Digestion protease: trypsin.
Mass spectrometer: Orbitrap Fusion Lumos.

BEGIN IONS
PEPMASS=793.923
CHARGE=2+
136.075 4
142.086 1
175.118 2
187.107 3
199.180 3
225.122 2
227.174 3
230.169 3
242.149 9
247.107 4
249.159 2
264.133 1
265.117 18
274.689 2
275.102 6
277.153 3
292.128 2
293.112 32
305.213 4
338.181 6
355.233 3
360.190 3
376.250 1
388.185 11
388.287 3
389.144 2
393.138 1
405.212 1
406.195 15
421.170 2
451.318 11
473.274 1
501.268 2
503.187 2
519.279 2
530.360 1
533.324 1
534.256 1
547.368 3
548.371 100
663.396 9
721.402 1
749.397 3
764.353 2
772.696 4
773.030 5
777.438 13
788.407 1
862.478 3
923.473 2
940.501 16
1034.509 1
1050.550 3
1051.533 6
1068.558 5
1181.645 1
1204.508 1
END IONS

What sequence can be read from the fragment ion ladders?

Precursor m/z = 793.923, charge = 2+, neutral mass = 1585.831 Da.

Start at 19.018 (water plus a proton) and follow the y series from the C-terminus:
y1 451.318: +432.300 = K(+304.21)
y2 548.371: +97.053 = P
y3 663.396: +115.025 = D
y4 777.438: +114.042 = N
y5 940.501: +163.063 = Y
y6 1068.558: +128.057 = Q
y7 1181.645: +113.087 = L/I
Intact peptide (MH+) less the final y ion: 405.19 = a stretch of undetermined residues

Beginning at a proton (1.007), read the b ions from the N-terminus:
b2 293.112: +292.105 = a gap (could be E + Y, in either order)
b3 406.195: +113.083 = L/I
b4 519.279: +113.084 = L/I

Sequence with mass gaps: <gap 292.105>LLQYNDPK[TMTpro]. L stands for leucine or isoleucine, which have the same mass.

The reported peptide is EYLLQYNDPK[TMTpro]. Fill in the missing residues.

292.105 = EY (calculated 292.106)
Its calculated mass is 1585.831 Da, and the precursor gives 1585.831.

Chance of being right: 99%
Fragment ions:
136.075	imm Y
199.180	int(LL-CO)
227.174	int(LL)
242.149	int(LQ)
249.159	int(YL-CO)
264.133	int(QY-CO)
265.117	a2
275.102	b2-H2O
277.153	int(YL)
292.128	int(QY)
293.112	b2
305.213	whole tag
355.233	int(LLQ)
388.185	b3-H2O
393.138	int(YND)
405.212	int(LQY)
406.195	b3
451.318	y1
501.268	b4-H2O
519.279	b4
530.360	y2-H2O
548.371	y2
663.396	y3
777.438	y4
923.473	y5-NH3
940.501	y5
1050.550	y6-H2O
1051.533	y6-NH3
1068.558	y6
1181.645	y7